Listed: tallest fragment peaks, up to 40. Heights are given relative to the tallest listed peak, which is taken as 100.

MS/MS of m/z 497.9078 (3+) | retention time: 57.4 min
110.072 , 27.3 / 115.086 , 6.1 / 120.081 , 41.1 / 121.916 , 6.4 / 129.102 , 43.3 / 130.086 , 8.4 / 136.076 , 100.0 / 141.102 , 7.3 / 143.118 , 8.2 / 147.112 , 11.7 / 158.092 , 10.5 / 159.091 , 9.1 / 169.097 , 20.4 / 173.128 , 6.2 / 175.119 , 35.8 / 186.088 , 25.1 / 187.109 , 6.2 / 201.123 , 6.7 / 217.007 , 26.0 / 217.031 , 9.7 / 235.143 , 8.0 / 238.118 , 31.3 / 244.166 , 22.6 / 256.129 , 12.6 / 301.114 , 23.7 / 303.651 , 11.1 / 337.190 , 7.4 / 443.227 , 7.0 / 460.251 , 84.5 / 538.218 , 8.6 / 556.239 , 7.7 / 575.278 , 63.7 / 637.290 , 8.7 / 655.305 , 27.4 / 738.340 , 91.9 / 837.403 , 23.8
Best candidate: NADPASVVYDGVER, 0.99
Modifications: none
Formula: C63H98N18O24
Calculated monoisotopic mass: 1490.7001 Da
Mass error: +1.0 ppm
Bonds covered: 8 of 13
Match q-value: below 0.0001
Protein's organism: Streptococcus mutans
Observed mass: 1490.702 Da
Order not fixed by the main ion series: N1-A2, P4-S6, G11-E13
Identified fragments: imm. Y (136.076) | int PA-28 (141.102) | a2 (158.092) | int PA (169.097) | y1 (175.119) | b2 (186.088) | int SV (187.109) | int PAS-18 (238.118) | int PAS (256.129) | b3 (301.114) | y4-17 (443.227) | y4 (460.251) | b6-18 (538.218) | b6 (556.239) | y5 (575.278) | b7-18 (637.290) | b7 (655.305) | y6 (738.340) | y7 (837.403)

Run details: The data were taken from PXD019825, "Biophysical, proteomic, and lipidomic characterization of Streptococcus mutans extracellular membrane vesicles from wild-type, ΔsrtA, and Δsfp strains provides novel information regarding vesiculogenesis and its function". Origin (species): Streptococcus mutans serotype C. The protein sample was treated with trypsin for digestion. Spectrometer: Q Exactive HF.